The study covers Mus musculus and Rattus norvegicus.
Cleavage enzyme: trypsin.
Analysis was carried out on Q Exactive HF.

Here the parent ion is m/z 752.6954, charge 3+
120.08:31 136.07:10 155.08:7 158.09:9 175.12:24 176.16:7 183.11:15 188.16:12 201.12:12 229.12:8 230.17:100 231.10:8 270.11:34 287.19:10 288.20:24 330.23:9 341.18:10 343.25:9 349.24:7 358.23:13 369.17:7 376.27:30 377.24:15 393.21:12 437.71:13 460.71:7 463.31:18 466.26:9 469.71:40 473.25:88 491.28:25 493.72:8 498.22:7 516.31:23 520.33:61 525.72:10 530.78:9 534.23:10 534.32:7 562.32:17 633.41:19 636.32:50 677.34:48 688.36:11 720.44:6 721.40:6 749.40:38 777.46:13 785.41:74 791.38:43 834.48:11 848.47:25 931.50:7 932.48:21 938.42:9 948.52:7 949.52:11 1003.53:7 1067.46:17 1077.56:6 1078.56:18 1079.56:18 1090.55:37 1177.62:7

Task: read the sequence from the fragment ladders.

In neutral form, the 3+ precursor at m/z 752.6954 has a mass of 2255.064 Da.

y-ion series, C-terminus onward, starting at 19.018 (water plus a proton):
y1 175.12: +156.10 = R
y2 288.20: +113.08 = L/I
y4 516.31: +228.11 = a gap consistent with D + L/I, or E + V, or M + P
y6 688.36: +172.05 = a gap consistent with D + G
y7 785.41: +97.05 = P
y8 932.48: +147.07 = F
y10 1090.55: +158.07 = a gap consistent with A + S, or G + T
From the final y ion to the full peptide (MH+): 1165.52 = a gap (residues unknown)

b ladder (N-terminus first), start = proton (1.007):
b1 377.24: +376.23 = F with the terminal +229.16
b2 491.28: +114.04 = N
b3 562.32: +71.04 = A
b4 677.34: +115.02 = D
b5 791.38: +114.04 = N
b6 938.42: +147.04 = M(+15.99)
b7 1067.46: +129.04 = E

Between the cleavages of b 1067.46 and y 1090.55, by the precursor mass: 99.07 = V

What the steps support is (tmt)-FNADNM(ox)EV{158.07}FP{172.05}{228.11}LR; they leave the rest open. Any L could be I.

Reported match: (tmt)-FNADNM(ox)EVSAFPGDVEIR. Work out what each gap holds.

SA accounts for the 158.07 gap (calc. 158.069).
GD accounts for the 172.05 gap (calc. 172.048).
VE accounts for the 228.11 gap (calc. 228.111).
Total: 2255.073 Da calculated, 2255.064 Da from the precursor.

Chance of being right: 99%
Assigned peaks:
F immonium	120.08
y(1)-17	158.09
y(1)	175.12
intact tag	230.17
int PGD	270.11
y(2)	288.20
a(1)	349.24
int PGDV	369.17
b(1)	377.24
y(7)^2	393.21
b(2)	491.28
int PGDVE	498.22
y(4)	516.31
a(3)	534.32
b(3)	562.32
b(4)	677.34
y(6)	688.36
y(7)	785.41
b(5)	791.38
y(8)	932.48
b(6)	938.42
b(7)	1067.46
y(10)	1090.55
Likely interfering peptide: (tmt)-GADYLVTEVENGGSLGSK(tmt) (3+), giving b(2) 358.23, y(1) 376.27, y(2) 463.31, b(3) 473.25, y(3) 520.33, y(4) 633.41, b(4) 636.32, y(5) 720.44, b(5) 749.40, y(6) 777.46, y(7) 834.48, b(6) 848.47, y(8) 948.52, b(7) 949.52, b(8) 1078.56, b(9) 1177.62